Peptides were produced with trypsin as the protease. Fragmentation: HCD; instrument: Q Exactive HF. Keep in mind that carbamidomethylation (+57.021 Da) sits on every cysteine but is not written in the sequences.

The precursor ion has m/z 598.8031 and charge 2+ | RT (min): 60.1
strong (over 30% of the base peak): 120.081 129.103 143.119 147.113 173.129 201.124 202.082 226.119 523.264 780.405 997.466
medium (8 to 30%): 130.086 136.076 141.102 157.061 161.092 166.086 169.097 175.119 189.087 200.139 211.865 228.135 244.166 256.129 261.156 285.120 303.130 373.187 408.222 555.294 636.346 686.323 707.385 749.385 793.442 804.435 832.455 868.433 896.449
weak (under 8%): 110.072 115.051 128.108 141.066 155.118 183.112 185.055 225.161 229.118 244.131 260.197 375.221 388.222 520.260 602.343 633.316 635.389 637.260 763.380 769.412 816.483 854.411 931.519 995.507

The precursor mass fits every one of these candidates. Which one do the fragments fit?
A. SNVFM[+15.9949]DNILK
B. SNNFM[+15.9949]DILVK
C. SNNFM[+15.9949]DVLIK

A, peptide SNVFM[+15.9949]DNILK. In terms of matched b and y ions, the counts are 8 for A, 4 for B and 5 for C.

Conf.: 99%
What each peak is:
120.08: immonium F
129.10: y1-H2O
130.09: y1-NH3
147.11: y1
185.06: b2-NH3
202.08: b2
260.20: y2
555.29: y9^2+
602.34: y5
749.39: y6
832.46: y7-CH4SO
896.45: y7
931.52: y8-CH4SO
995.51: y8